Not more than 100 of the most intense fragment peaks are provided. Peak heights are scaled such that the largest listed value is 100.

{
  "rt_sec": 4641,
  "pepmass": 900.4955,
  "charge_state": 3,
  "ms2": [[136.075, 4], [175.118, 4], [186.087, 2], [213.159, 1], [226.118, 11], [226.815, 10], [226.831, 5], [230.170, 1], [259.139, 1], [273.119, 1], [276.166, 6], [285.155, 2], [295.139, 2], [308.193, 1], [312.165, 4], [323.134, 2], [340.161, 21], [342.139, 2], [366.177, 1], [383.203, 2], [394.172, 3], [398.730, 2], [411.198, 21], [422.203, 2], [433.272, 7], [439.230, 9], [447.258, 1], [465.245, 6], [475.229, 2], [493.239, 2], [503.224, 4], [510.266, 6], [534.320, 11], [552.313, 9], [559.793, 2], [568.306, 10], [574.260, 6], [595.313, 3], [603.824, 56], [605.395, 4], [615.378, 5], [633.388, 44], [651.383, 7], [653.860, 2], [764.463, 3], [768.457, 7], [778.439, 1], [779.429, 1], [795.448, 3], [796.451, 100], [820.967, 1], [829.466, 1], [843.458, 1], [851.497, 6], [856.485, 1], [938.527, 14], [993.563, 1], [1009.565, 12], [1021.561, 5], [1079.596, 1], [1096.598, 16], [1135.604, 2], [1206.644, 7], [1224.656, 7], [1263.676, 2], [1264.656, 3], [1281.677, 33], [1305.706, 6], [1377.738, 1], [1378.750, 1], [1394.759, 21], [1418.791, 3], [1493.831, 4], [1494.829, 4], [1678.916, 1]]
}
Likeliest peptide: [+304.2071]-QTVYPQNAVIGQSASSIVLYTR (confident, 99%)
Modified residues: a TMTpro tag on the N-terminus
Formula: C114[13C]7H196N30[15N]2O37
Precursor error: +1.2 ppm
Intensity explained: 86%
Bond coverage: 20 of 21
Protein: Uncharacterized protein (Bd3701, Q6MH57)
Measured neutral mass: 2698.465 Da
Assignments: 136.08 Y immonium | 175.12 y1 | 186.09 internal-NA | 213.16 internal-VI | 226.12 internal-PQ | 259.14 y2-NH3 | 273.12 internal-GQS | 276.17 y2 | 285.16 internal-NAV | 340.16 internal-PQN | 411.20 internal-PQNA | 422.20 y3-NH3 | 433.27 b1 | 439.23 y3 | 503.22 internal-YPQN | 510.27 internal-PQNAV | 534.32 b2 | 552.31 y4 | 603.82 y11-H2O^2 | 605.40 a3 | 615.38 b3-H2O | 633.39 b3 | 651.38 y5 | 764.46 y6 | 768.46 a4 | 778.44 b4-H2O | 779.43 b4-NH3 | 796.45 b4 | 851.50 y7 | 938.53 y8 | 993.56 a6 | 1009.57 y9 | 1021.56 b6 | 1096.60 y10 | 1135.60 b7 | 1206.64 b8 | 1224.66 y11 | 1263.68 y12-H2O | 1264.66 y12-NH3 | 1281.68 y12 | 1305.71 b9 | 1377.74 y13-NH3 | 1378.75 y13-NH3 isotope | 1394.76 y13 | 1418.79 b10 | 1493.83 y14 | 1494.83 y14 isotope | 1678.92 y16

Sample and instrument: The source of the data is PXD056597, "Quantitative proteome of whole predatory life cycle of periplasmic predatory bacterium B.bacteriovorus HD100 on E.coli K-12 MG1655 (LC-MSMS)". Species sampled: Bdellovibrio bacteriovorus HD100. Experimental condition: strain: HD100 and K-12 MG1655; material: cell pellet; genotype: wild type; medium: Ca/HEPES buffer. The protease here was trypsin. The experiment used Orbitrap Fusion Lumos as its mass spectrometer.